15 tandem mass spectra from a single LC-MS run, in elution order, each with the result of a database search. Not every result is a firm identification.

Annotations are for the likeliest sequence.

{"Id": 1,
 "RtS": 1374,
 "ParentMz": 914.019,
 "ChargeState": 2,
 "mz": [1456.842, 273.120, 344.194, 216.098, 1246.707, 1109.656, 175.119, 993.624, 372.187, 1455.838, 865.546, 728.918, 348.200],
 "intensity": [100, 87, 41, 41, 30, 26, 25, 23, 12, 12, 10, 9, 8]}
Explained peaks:
m/z 175.12: y1 +R
m/z 993.62: y8
m/z 1455.84: y12
m/z 216.10: b2 +SQ
m/z 273.12: b3 +G
m/z 372.19: b4 +V
m/z 344.19: a4
Peptide call: SQGVPIHDKHIEVIVR (prob. 90%)
PTMs: none; Calculated monoisotopic mass: 1826.0163 Da; Explained intensity: 57%

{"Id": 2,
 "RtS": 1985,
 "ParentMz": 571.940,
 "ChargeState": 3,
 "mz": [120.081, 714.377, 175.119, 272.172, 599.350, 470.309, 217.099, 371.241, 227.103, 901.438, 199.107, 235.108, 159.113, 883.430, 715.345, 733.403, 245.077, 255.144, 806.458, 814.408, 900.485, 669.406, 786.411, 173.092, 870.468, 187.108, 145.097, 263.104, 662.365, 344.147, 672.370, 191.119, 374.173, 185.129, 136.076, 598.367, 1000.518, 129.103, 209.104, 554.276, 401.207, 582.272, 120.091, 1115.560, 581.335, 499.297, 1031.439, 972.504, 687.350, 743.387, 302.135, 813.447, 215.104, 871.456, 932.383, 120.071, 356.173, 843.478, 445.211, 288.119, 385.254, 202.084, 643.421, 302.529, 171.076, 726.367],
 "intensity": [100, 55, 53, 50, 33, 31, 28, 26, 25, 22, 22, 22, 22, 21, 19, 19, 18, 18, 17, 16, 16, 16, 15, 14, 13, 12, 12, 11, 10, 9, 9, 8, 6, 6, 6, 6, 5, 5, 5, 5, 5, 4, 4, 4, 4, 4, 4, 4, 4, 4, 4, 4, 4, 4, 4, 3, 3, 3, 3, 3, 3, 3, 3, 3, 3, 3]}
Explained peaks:
m/z 175.12: y1 +R
m/z 662.37: y6
m/z 733.40: y7 +A
m/z 870.47: y8 +H
m/z 726.37: y13++
m/z 263.10: b2 +FD
m/z 598.37: y6-CH4SO
m/z 669.41: y7-CH4SO
m/z 235.11: a2
m/z 356.17: int FAH
m/z 374.17: int PEF
m/z 445.21: int PEFA
m/z 582.27: int PEFAH
m/z 120.08: imm F
Peptide call: FDPEFAHHAGM[+15.9949]AVIR (prob. 90%)
PTMs: oxidation on M11; Calculated monoisotopic mass: 1712.8093 Da; Explained intensity: 30%
Looks chimeric with: ATGEREAVSVDEVVPR, charge 3, m/z 571.96; its peaks: b2 173.09, y2 272.17, y3 371.24, y4 470.31, y5 599.35, y6 714.38, y7 813.45, b8 814.41, y8 900.49, b9 901.44

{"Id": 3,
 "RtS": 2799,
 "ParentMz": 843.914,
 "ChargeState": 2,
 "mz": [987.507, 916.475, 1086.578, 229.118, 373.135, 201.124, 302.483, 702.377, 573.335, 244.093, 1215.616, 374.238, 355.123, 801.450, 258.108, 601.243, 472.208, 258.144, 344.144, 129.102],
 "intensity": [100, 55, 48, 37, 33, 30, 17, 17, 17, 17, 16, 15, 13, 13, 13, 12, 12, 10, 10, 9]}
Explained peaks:
m/z 374.24: y3 +VQK
m/z 573.34: y5 +AQ
m/z 702.38: y6 +E
m/z 801.45: y7 +V
m/z 916.48: y8 +D
m/z 987.51: y9 +A
m/z 1086.58: y10 +V
m/z 1215.62: y11 +E
m/z 229.12: b2 +VE
m/z 344.14: b3 +D
m/z 472.21: b5 +GA
m/z 601.24: b6 +E
m/z 129.10: y1-H2O
m/z 258.14: y2-NH3
m/z 201.12: a2
m/z 244.09: int DGA
m/z 258.11: int GAE
m/z 373.14: int EDGA
Peptide call: VEDGAEVADVEAQVQK (prob. 99%)
PTMs: none; Calculated monoisotopic mass: 1685.8108 Da; Explained intensity: 94%

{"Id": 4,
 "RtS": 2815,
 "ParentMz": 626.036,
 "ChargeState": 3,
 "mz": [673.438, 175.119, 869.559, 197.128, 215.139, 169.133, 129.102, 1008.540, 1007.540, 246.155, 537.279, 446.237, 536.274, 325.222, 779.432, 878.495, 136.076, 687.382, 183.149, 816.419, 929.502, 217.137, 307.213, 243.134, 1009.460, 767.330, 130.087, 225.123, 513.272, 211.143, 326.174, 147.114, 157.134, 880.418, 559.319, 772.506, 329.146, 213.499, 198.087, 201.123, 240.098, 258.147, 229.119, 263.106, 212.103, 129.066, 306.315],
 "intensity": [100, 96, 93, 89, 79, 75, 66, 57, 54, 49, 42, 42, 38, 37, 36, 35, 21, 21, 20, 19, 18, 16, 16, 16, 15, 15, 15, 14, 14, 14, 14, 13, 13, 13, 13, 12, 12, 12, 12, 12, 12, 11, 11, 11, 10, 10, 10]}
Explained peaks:
m/z 175.12: y1 +R
m/z 673.44: y6
m/z 772.51: y7 +V
m/z 869.56: y8 +P
m/z 325.22: b3 +KPV
m/z 779.43: b7
m/z 878.50: b8 +V
m/z 1007.54: b9 +E
m/z 307.21: b3-H2O
m/z 258.15: int VSA
m/z 326.17: int PLD
m/z 1008.54: b9 13C
Peptide call: KPVPLDEVEPVSAIVKR (prob. 90%)
PTMs: none; Calculated monoisotopic mass: 1875.0829 Da; Explained intensity: 39%

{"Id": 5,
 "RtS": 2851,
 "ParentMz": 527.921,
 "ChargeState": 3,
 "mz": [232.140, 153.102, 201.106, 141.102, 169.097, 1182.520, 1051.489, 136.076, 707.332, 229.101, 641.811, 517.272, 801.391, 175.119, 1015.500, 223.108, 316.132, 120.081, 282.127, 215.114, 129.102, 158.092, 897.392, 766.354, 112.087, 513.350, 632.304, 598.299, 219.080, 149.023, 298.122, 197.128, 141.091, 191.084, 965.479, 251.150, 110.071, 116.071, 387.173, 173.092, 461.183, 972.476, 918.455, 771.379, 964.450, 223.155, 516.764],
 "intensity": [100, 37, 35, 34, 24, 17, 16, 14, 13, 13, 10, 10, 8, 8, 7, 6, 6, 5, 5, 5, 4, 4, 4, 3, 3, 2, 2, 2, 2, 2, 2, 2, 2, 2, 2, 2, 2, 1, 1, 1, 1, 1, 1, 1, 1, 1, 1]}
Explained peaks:
m/z 175.12: y1 +R
m/z 232.14: y2 +G
m/z 517.27: y5 +GLD
m/z 632.30: y6 +D
m/z 516.76: y9++ +PFR
m/z 598.30: y10++ +Y
m/z 641.81: y11++ +S
m/z 707.33: y12++ +M
m/z 169.10: b2 +AP
m/z 387.17: b4 +MS
m/z 158.09: y1-NH3
m/z 215.11: y2-NH3
m/z 771.38: y7-NH3
m/z 1015.50: y9-NH3
m/z 282.13: b3-H2O
m/z 141.10: a2
m/z 191.08: int MS-CO
m/z 201.11: int PM-CO
m/z 219.08: int MS
m/z 229.10: int PM
m/z 298.12: int PMS-H2O
m/z 316.13: int PMS
m/z 112.09: imm R-NH3
m/z 120.08: imm F
m/z 136.08: imm Y
Peptide call: APMSYPFRDGLDGR (prob. 99%)
PTMs: none; Calculated monoisotopic mass: 1580.7406 Da; Explained intensity: 73%; Protein: 4-aminobutyrate aminotransferase (gabT, A0A4Y4B4Y3)

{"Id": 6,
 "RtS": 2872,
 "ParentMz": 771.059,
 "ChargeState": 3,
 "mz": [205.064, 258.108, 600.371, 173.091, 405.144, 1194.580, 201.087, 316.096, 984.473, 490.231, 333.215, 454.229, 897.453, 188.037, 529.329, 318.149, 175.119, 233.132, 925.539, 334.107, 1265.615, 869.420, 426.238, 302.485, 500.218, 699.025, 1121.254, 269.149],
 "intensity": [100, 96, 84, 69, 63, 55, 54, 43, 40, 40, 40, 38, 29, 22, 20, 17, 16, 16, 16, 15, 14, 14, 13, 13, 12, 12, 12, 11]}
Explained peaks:
m/z 333.22: y3 +SVK
m/z 529.33: y5 +PV
m/z 600.37: y6 +A
m/z 925.54: y9 +PLD
m/z 201.09: b2 +AE
m/z 258.11: b3 +G
m/z 405.14: b4 +M[+15.9949]
m/z 454.23: b5-CH4SO
m/z 500.22: b5-H2O
m/z 173.09: a2
m/z 205.06: int GM[+15.9949]
m/z 316.10: int EGM[+15.9949]-H2O
m/z 318.15: int GM[+15.9949]L
m/z 334.11: int EGM[+15.9949]
Peptide call: AEGM[+15.9949]LPEQDGSRVPLDAPVSVK (prob. 90%)
PTMs: oxidation on M4; Calculated monoisotopic mass: 2310.1526 Da; Explained intensity: 69%

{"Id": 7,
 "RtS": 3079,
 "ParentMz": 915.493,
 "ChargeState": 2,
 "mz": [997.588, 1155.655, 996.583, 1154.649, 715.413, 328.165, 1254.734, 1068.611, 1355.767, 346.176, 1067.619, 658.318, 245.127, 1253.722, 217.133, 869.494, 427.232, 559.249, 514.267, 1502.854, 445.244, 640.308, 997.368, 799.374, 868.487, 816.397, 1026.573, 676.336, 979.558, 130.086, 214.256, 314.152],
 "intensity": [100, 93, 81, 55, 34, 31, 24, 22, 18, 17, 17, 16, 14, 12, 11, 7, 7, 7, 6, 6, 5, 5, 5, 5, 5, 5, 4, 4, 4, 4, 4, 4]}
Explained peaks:
m/z 715.41: y6
m/z 996.58: y9 +PAL
m/z 1067.62: y10 +A
m/z 1154.65: y11 +S
m/z 1253.72: y12 +V
m/z 676.34: b7
m/z 130.09: y1-NH3
m/z 979.56: y9-NH3
m/z 559.25: b6-H2O
m/z 658.32: b7-H2O
m/z 816.40: b9-H2O
m/z 328.17: int PFT-H2O
m/z 346.18: int PFT
m/z 445.24: int PFTV
m/z 997.59: y9 13C
Peptide call: SGSPFTVSAPALPSRVEK (prob. 90%)
PTMs: none; Calculated monoisotopic mass: 1828.9683 Da; Explained intensity: 62%

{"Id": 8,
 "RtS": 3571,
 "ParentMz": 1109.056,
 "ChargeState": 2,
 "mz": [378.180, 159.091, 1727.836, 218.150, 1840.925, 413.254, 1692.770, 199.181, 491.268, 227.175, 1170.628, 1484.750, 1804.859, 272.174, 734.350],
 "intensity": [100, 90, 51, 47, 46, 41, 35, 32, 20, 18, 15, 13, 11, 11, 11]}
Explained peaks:
m/z 218.15: y2 +AK
m/z 378.18: y3 +C[+57.0215]
m/z 491.27: y4 +I
m/z 734.35: y6 +NE
m/z 1804.86: y16
m/z 227.18: b2 +II
m/z 413.25: b3 +W
m/z 199.18: a2
m/z 159.09: imm W
Peptide call: IIWLGSEVRDENANEIC[+57.0215]AK (prob. 90%)
PTMs: carbamidomethylation on C17; Calculated monoisotopic mass: 2216.0896 Da; Explained intensity: 68%

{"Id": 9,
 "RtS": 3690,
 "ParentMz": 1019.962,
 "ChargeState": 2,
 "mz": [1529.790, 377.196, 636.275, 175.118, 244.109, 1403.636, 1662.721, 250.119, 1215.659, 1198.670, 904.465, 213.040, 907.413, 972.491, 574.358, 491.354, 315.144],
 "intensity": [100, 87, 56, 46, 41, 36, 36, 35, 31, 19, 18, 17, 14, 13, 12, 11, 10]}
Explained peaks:
m/z 175.12: y1 +R
m/z 377.20: y3 +AM
m/z 636.28: y6 +GSD
m/z 1403.64: b12
m/z 1662.72: b15 +GSD
m/z 250.12: a2
Peptide call: NYPDVSEVLDRDGSDAMR (prob. 60%)

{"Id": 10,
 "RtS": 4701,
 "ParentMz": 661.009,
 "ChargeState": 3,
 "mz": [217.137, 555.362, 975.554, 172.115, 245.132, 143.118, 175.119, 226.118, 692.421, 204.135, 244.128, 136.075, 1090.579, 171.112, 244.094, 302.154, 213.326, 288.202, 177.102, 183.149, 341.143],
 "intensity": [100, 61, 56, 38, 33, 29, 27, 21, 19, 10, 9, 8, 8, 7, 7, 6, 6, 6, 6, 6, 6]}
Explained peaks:
m/z 175.12: y1 +R
m/z 288.20: y2 +L
m/z 555.36: y5 +PAV
m/z 692.42: y6 +H
m/z 975.55: y8 +PW
m/z 1090.58: y9 +D
m/z 245.13: b2 +ML
m/z 302.15: b3 +G
m/z 217.14: a2
m/z 143.12: int LG-CO
m/z 171.11: int LG
m/z 226.12: int GSV-H2O
m/z 244.09: int QD
m/z 244.13: int GSV
m/z 341.14: int QDP
Peptide call: MLGSVAGFQDPWHPAVLR (prob. 90%)
PTMs: none; Calculated monoisotopic mass: 1980.0040 Da; Explained intensity: 84%

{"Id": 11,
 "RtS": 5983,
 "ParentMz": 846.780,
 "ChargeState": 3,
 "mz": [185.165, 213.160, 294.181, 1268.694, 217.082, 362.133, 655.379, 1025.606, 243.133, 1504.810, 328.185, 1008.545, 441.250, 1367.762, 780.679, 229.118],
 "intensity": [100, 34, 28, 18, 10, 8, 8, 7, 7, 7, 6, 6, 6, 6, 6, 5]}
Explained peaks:
m/z 294.18: y2 +FK
m/z 441.25: y3 +F
m/z 655.38: y5 +TL
m/z 1025.61: y9
m/z 1268.69: y11 +DQ
m/z 1367.76: y12 +V
m/z 1504.81: y13 +H
m/z 213.16: b2 +VI
m/z 328.19: b3 +D
m/z 185.17: a2
m/z 217.08: int DT
m/z 229.12: int ID
Peptide call: VIDTYAAATQHVDQGLSLTLFFK (prob. 90%)
PTMs: none; Calculated monoisotopic mass: 2537.3166 Da; Explained intensity: 90%

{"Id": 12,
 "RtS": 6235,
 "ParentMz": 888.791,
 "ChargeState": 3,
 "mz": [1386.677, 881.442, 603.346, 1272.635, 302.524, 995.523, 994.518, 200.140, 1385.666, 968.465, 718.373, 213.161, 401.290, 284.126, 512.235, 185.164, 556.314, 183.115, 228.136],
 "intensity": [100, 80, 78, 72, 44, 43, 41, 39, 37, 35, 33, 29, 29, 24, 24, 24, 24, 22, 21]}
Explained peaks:
m/z 401.29: y3 +LIR
m/z 603.35: y5 +SD
m/z 718.37: y6 +D
m/z 881.44: y7 +Y
m/z 994.52: y8 +L
m/z 1385.67: y12
m/z 228.14: b2 +QV
m/z 556.31: b6
m/z 968.47: b10
m/z 200.14: a2
m/z 185.16: int VL-CO
m/z 213.16: int VL
m/z 284.13: int PAD
m/z 512.24: int PADEV
m/z 995.52: y8 13C
Peptide call: QVAGISPADEVLVNGGYLYDSDLIR (prob. 90%)
PTMs: none; Calculated monoisotopic mass: 2663.3443 Da; Explained intensity: 70%

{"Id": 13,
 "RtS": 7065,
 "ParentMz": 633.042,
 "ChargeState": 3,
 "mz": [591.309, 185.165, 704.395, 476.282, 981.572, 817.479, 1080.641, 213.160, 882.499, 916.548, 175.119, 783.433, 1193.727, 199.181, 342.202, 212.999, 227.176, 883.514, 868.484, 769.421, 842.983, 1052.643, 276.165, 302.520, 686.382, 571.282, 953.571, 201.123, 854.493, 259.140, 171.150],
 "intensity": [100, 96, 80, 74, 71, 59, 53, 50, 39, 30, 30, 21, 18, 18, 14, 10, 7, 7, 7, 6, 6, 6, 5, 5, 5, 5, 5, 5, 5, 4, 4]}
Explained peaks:
m/z 175.12: y1 +R
m/z 276.17: y2 +T
m/z 476.28: y4 +SI
m/z 591.31: y5 +D
m/z 704.40: y6 +L
m/z 817.48: y7 +L
m/z 916.55: y8 +V
m/z 842.98: y15++
m/z 213.16: b2 +LV
m/z 342.20: b3 +E
m/z 783.43: b7
m/z 882.50: b8 +V
m/z 981.57: b9 +V
m/z 1080.64: b10 +V
m/z 1193.73: b11 +L
m/z 259.14: y2-NH3
m/z 686.38: y6-H2O
m/z 883.51: y16-H2O++
m/z 185.17: a2
m/z 953.57: a9
m/z 1052.64: a10
m/z 199.18: int LL-CO
m/z 201.12: int SI
m/z 227.18: int LL
Peptide call: LVELGRDVVVLLDSITR (prob. 99%)
PTMs: none; Calculated monoisotopic mass: 1896.1044 Da; Explained intensity: 95%

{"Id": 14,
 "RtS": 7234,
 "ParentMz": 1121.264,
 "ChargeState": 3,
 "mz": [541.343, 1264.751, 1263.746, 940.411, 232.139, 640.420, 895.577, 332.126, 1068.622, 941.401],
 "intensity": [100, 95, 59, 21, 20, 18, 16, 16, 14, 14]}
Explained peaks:
m/z 232.14: y2 +GR
m/z 541.34: y5 +PLV
m/z 640.42: y6 +V
m/z 895.58: y9 +AAL
m/z 1263.75: y13
m/z 332.13: b3 +AME
Peptide call: AMEVLIDLPGTSTESPADVATPVGDAALVPLVGR (prob. 60%)

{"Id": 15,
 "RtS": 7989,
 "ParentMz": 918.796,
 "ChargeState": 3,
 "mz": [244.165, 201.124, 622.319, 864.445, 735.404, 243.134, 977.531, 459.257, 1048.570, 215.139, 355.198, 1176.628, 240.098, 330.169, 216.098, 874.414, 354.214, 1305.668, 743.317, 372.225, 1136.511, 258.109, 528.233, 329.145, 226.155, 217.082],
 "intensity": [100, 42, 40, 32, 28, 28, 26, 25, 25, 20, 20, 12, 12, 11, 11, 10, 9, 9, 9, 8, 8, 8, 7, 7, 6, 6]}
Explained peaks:
m/z 244.17: y2 +PK
m/z 372.23: y3 +Q
m/z 459.26: y4 +S
m/z 622.32: y5 +Y
m/z 735.40: y6 +I
m/z 864.45: y7 +E
m/z 977.53: y8 +L
m/z 1048.57: y9 +A
m/z 1176.63: y10 +Q
m/z 1305.67: y11 +E
m/z 201.12: b2 +SL
m/z 330.17: b3 +E
m/z 874.41: b8
m/z 1136.51: b10 +FD
m/z 226.16: y2-H2O
m/z 354.21: y3-H2O
m/z 355.20: y3-NH3
m/z 528.23: b5-H2O
m/z 743.32: b7-H2O
m/z 215.14: int TL
m/z 216.10: int SQ
m/z 217.08: int ES
m/z 240.10: int EQ-H2O
m/z 243.13: int LE
m/z 258.11: int EQ
m/z 329.15: int EQA
Peptide call: SLESESQIFDVTLEQALEIYSQPK (prob. 99%)
PTMs: none; Calculated monoisotopic mass: 2753.3647 Da; Explained intensity: 100%

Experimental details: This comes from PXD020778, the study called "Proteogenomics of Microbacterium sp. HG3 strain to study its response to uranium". Organism of origin: Microbacterium sp. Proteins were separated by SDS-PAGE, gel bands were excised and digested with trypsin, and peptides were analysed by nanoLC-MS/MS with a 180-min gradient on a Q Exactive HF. Experimental condition: strain: HG3. The enzyme used for digestion was trypsin. These spectra were measured on Q Exactive HF.